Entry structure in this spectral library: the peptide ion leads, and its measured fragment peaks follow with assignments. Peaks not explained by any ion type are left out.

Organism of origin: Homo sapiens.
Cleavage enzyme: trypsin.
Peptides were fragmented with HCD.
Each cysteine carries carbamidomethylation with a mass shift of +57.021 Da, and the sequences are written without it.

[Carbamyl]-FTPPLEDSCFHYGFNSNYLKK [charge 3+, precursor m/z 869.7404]
[110.072:0.52] = imm(H)
[120.081:1.00] = imm(F)
[129.102:0.88] = y1-H2O
[130.087:0.07] = y1-NH3
[136.076:0.33] = imm(Y)
[147.113:0.26] = y1
[163.087:0.65] = a1
[183.149:0.22] = PL-CO internal
[191.082:0.69] = b1
[211.145:0.08] = PL internal
[242.186:0.08] = LK internal
[274.119:0.07] = b2-H2O
[275.208:0.29] = y2
[292.130:0.15] = b2
[437.242:0.08] = PPLE internal
[455.218:0.06] = PLED internal
[552.268:0.16] = PPLED internal
[740.350:0.23] = y18³⁺
[772.695:0.61] = y19³⁺
[866.464:0.06] = y7
[940.428:0.08] = y15²⁺
[1004.954:0.14] = y16²⁺
[1061.497:0.19] = y17²⁺
[1070.559:0.39] = y9
[1101.519:0.06] = y18-NH3²⁺
[1110.018:0.44] = y18²⁺
[1150.043:0.07] = y19-NH3²⁺
[1158.556:0.37] = y19²⁺
[1233.636:0.38] = y10
How sure: secure, 99%